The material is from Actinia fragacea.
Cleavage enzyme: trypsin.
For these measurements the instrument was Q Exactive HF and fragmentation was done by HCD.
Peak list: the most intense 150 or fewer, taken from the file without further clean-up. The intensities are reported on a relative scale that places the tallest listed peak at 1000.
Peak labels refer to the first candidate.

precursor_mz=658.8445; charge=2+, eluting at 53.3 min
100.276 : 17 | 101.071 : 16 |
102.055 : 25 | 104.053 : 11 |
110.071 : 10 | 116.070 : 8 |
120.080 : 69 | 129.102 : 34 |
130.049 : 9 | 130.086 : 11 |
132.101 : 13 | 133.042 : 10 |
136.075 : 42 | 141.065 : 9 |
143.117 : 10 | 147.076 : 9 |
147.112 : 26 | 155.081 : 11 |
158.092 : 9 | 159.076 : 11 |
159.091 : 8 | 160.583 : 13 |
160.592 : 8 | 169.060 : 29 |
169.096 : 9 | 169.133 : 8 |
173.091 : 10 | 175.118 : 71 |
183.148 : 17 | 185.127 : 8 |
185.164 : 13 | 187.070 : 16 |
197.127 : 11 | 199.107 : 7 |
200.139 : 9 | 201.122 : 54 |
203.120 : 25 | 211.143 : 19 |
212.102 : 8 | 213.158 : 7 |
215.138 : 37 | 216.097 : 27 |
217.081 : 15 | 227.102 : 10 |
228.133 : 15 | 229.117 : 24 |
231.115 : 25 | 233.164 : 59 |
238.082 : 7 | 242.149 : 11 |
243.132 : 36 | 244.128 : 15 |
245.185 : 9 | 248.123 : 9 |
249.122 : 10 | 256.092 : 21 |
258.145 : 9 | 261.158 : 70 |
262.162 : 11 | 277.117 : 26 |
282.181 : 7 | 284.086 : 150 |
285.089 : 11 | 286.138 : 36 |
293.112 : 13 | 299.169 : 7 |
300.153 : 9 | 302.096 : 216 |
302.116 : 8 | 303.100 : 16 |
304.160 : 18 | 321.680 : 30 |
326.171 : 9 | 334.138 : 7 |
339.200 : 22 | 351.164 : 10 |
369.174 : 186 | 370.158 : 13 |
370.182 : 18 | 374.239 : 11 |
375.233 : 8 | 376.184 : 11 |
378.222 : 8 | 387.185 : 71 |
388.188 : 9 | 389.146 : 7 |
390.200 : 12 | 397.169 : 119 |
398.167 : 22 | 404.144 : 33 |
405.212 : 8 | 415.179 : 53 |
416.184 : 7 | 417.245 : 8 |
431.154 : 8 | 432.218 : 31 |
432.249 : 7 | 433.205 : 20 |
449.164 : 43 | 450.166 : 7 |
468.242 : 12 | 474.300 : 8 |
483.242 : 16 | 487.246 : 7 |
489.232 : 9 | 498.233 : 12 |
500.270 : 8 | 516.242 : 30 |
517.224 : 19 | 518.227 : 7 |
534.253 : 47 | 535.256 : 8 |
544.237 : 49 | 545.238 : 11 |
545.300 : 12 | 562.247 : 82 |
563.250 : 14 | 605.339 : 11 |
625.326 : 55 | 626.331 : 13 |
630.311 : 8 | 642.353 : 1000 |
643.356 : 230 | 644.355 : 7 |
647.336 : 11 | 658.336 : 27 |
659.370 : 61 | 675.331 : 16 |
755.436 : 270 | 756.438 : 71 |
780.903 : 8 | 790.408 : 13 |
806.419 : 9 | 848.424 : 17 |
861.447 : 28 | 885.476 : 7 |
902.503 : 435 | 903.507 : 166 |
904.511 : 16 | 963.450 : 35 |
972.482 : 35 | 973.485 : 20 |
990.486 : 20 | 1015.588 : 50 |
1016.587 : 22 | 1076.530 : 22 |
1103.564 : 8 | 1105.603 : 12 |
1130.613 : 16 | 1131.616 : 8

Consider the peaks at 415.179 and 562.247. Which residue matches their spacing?
The gap equals 147.068 and corresponds to phenylalanine (F), which has a residue mass of 147.068.

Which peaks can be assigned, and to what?
101.071 immonium Q, 102.055 a1, 120.080 immonium F, 158.092 y1-NH3, 159.076 a2, 169.060 b2-H2O, 175.118 y1, 183.148 int(IP-CO), 187.070 b2, 201.122 int(DI-CO), 211.143 int(IP), 229.117 int(DI), 233.164 int(IF-CO), 242.149 int(IQ), 261.158 int(IF), 262.162 int(IF) isotope, 284.086 b3-H2O, 285.089 b3-H2O isotope, 286.138 int(GDI), 302.096 b3, 303.100 b3 isotope, 304.160 y2, 321.680 y5++, 339.200 int(PIQ), 374.239 int(IFI), 376.184 int(DIF), 378.222 y6++, 387.185 a4, 388.188 a4 isotope, 397.169 b4-H2O, 415.179 b4, 416.184 b4 isotope, 432.218 y3, 433.205 int(GDIF), 468.242 int(PIQE), 534.253 a5, 535.256 a5 isotope, 544.237 b5-H2O, 545.238 b5-H2O isotope, 545.300 y4, 562.247 b5, 563.250 b5 isotope, 625.326 y5-NH3, 626.331 y5-NH3 isotope, 642.353 y5, 643.356 y5 isotope, 644.355 y5 2nd isotope, 647.336 a6, 675.331 b6, 755.436 y6, 756.438 y6 isotope, 902.503 y7, 903.507 y7 isotope, 904.511 y7 2nd isotope, 1015.588 y8, 1016.587 y8 isotope, 1130.613 y9, 1131.616 y9 isotope

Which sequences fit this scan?
EGDIFIPIQER (confident)

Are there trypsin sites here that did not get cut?
No missed sites.

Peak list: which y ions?
y1, y2, y3, y4, y5, y6, y7, y8 and y9.